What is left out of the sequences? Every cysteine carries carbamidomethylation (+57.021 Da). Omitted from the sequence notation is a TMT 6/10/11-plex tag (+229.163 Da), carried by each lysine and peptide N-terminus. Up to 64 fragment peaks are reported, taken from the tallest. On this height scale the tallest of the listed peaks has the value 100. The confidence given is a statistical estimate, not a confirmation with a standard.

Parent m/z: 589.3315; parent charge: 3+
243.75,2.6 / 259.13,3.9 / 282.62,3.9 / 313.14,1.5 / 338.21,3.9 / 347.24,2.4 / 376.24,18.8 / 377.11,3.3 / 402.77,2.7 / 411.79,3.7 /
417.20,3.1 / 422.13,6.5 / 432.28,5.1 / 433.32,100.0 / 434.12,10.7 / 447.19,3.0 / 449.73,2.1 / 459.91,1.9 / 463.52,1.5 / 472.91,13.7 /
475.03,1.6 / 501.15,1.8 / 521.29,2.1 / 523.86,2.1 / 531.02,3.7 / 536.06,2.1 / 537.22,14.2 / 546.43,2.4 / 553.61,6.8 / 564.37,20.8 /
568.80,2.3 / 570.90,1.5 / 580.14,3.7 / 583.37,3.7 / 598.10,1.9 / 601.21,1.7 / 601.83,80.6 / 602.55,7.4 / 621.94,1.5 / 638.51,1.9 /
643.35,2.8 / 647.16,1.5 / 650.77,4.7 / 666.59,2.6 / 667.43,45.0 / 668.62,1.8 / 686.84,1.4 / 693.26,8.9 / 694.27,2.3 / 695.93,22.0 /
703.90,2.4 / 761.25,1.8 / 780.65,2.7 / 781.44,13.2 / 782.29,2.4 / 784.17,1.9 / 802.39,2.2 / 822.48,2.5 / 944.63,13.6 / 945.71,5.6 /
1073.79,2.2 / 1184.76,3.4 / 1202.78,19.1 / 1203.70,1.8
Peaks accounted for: 376.24 (y1+), 433.32 (y2+), 564.37 (y3+), 693.26 (y4+), 347.24 (y4++), 822.48 (y5+), 411.79 (y5++), 553.61 (b3+), 781.44 (b5+), 944.63 (b6+), 472.91 (b6++), 1073.79 (b7+), 537.22 (b7++), 1202.78 (b8+), 601.83 (b8++), 667.43 (b9++), 695.93 (b10++), 546.43 (y3-H2O+), 1184.76 (b8-H2O+), 377.11 (y1+ iso1), 694.27 (y4+ iso1), 782.29 (b5+ iso1), 945.71 (b6+ iso1), 1203.70 (b8+ iso1)
Sequence: PIIDLYEEMGK
ID confidence: 99%
PTMs: only the fixed ones
Molecular formula: C75[13C]8H134N14[15N]2O23S
Monoisotopic mass: 1764.9738 Da
Bond coverage: 7 of 10
Observed mass: 1764.973 Da
Stretches of unproven order: P1-I3, D4-L5

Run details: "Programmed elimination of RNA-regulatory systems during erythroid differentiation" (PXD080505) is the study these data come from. Species listed for the study: Homo sapiens and Mus musculus. Conditions of this sample: material: sorted blood reticulocytes; method: TMT multiplexed, SPS-MS3 with FAIMS; fraction: BPRP fraction 10. Digestion: trypsin. Peptides were fragmented with CID. Fragments were measured at unit resolution, so match them within 0.5 m/z.